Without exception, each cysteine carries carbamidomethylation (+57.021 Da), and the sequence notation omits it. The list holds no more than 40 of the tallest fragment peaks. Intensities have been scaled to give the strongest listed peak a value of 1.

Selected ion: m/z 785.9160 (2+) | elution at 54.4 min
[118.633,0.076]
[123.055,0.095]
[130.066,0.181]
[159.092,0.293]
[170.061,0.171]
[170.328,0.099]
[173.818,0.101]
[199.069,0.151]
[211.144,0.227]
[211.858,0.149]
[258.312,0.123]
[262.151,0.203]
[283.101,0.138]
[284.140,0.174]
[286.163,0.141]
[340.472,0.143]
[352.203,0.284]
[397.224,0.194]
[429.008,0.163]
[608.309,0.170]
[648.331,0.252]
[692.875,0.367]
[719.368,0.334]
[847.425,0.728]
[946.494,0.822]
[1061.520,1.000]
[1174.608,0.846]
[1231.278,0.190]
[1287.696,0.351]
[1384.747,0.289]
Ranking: {"WPLLDVQAGSLQ(deam)SR": "confident, 99%"}
PTMs: deamidation on Q12
Mass error: +1.5 ppm
Explained intensity: 72%
Bonds covered: 9 of 13
From protein: Transcription factor 7-like 2 (TCF7L2, Q9NQB0)
Measured neutral mass: 1569.817 Da
Order not shown by the fragments: G9-Q12, S13-R14
Identified fragments: imm. W 159.092 | int. PL 211.144 | y2+ 262.151 | b2+ 284.140 | b3+ 397.224 | y6+ 648.331 | y13++ 692.875 | y7+ 719.368 | y8+ 847.425 | y9+ 946.494 | y10+ 1061.520 | y11+ 1174.608 | y12+ 1287.696 | y13+ 1384.747

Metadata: Species sampled: Homo sapiens. Proteolysis was carried out with trypsin. Fragmented by HCD.